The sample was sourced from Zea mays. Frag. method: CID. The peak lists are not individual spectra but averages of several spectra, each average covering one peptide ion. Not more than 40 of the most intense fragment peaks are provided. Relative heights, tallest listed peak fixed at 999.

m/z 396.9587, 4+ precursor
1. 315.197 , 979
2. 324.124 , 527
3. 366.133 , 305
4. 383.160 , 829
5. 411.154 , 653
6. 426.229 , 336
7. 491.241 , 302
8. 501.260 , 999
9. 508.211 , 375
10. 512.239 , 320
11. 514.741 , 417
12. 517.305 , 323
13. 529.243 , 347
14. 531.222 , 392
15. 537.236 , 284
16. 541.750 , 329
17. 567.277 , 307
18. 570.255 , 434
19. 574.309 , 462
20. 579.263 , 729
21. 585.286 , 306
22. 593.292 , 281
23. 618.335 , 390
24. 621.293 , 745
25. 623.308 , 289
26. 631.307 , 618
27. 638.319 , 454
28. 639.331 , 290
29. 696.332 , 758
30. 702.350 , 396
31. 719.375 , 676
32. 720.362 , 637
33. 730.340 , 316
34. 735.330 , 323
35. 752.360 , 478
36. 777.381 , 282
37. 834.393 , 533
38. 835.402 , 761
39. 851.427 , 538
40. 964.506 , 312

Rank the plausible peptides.
* LGTDHPIVNHGEPAK - 99%

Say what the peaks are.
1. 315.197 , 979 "y3"
2. 324.124 , 527 "internal-HGE"
3. 366.133 , 305 "none"
4. 383.160 , 829 "none"
5. 411.154 , 653 "internal-GTDH"
6. 426.229 , 336 "y4-18"
7. 491.241 , 302 "y14^3+"
8. 501.260 , 999 "y5"
9. 508.211 , 375 "none"
10. 512.239 , 320 "none"
11. 514.741 , 417 "none"
12. 517.305 , 323 "none"
13. 529.243 , 347 "none"
14. 531.222 , 392 "none"
15. 537.236 , 284 "none"
16. 541.750 , 329 "none"
17. 567.277 , 307 "none"
18. 570.255 , 434 "none"
19. 574.309 , 462 "none"
20. 579.263 , 729 "none"
21. 585.286 , 306 "none"
22. 593.292 , 281 "a6"
23. 618.335 , 390 "internal-PIVNHG"
24. 621.293 , 745 "b6"
25. 623.308 , 289 "none"
26. 631.307 , 618 "none"
27. 638.319 , 454 "y6"
28. 639.331 , 290 "y6 M+1"
29. 696.332 , 758 "none"
30. 702.350 , 396 "none"
31. 719.375 , 676 "none"
32. 720.362 , 637 "none"
33. 730.340 , 316 "none"
34. 735.330 , 323 "y7-17"
35. 752.360 , 478 "y7"
36. 777.381 , 282 "none"
37. 834.393 , 533 "y8-17"
38. 835.402 , 761 "none"
39. 851.427 , 538 "y8"
40. 964.506 , 312 "y9"

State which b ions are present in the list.
b6.

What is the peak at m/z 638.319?
m/z 638.319 is y6: the last 6 residues (HGEPAK), charge 1+.

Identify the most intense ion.
m/z 501.260: y5, the last 5 residues (GEPAK), charge 1+.

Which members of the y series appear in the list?
y3, y5, y6, y7, y8, y9 and y14.